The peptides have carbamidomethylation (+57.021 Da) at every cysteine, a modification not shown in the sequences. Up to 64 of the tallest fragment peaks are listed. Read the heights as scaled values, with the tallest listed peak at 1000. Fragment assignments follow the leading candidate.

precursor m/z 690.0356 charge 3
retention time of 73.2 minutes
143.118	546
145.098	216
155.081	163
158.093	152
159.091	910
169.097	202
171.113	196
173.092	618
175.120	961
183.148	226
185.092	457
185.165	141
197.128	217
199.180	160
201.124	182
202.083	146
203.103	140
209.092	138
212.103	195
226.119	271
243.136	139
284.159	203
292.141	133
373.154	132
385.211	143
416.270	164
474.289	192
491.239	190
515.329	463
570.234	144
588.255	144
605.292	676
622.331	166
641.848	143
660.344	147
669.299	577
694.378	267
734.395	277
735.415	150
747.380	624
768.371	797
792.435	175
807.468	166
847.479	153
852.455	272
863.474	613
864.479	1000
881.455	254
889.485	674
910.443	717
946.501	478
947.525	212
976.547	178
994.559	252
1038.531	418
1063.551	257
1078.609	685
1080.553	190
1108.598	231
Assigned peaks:
175.120 y1
159.091 imm W
910.443 y7
889.485 b9
747.380 y6
226.119 b2-NH3
474.289 y3
1080.553 y9
158.093 y1-NH3
735.415 b7
660.344 y5
373.154 internal-ADW
Candidate: NKPANLPPGVGIYSADWLR [probable, 90%]
Theoretical neutral mass: 2067.0902 Da
Precursor error: -2.5 ppm
Explained intensity: 27%
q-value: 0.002
Measured neutral mass: 2067.085 Da
Order taken from the database: N1-P7, P8-G9, G11-I12, A15-D16, W17-L18

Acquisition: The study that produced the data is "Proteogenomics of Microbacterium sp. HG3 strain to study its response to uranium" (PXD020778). Sample: Microbacterium sp. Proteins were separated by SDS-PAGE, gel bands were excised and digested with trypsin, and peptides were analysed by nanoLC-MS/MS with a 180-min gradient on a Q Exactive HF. Recorded for this sample: strain: HG3. Proteins were proteolysed with trypsin. Acquisition was done on Q Exactive HF.